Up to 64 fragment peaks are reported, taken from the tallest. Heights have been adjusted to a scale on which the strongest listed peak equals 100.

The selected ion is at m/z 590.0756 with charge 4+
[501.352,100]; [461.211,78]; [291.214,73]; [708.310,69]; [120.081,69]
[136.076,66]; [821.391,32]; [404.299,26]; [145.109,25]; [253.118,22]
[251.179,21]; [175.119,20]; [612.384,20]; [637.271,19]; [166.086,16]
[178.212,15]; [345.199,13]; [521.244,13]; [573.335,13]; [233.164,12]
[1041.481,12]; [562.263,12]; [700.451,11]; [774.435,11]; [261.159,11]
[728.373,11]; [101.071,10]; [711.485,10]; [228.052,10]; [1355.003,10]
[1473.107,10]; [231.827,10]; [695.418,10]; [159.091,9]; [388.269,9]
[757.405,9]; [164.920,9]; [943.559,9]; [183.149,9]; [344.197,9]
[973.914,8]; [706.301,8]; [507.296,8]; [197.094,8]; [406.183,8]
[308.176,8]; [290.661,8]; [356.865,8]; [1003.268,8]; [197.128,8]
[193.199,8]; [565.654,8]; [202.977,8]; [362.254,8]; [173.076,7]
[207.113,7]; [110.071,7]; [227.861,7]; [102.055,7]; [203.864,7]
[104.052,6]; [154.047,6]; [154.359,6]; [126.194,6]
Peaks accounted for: 101.071 is imm. Q; 104.052 is imm. M; 120.081 is imm. F; 136.076 is imm. Y; 145.109 is whole tag; 233.164 is internal-LF-CO; 251.179 is y3(2+); 261.159 is internal-LF; 291.214 is y1; 404.299 is y2; 406.183 is b3; 501.352 is y3; 612.384 is y4-NH3; 637.271 is b6; 700.451 is y5; 708.310 is b7; 821.391 is b8; 943.559 is y8; 1041.481 is b10
Candidate sequences:
1) (+144.10)-M(+15.99)GGSSGALYGLFLTAAAQPLK(+144.10): high, 99%
Modifications: an iTRAQ 4-plex tag on the N-terminus, oxidation on M1 and an iTRAQ 4-plex tag on K21; Chemical formula: C101[13C]6H173N25[15N]2O30S; Precursor mass error: +1.2 ppm; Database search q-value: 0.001; Source protein: Triokinase/FMN cyclase (Tkfc, Q8VC30); Protein positions: 443-463

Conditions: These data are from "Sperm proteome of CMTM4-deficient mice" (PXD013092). Derived from Mus musculus. Enzyme used for proteolysis: trypsin. The mass spectrometer was Q Exactive.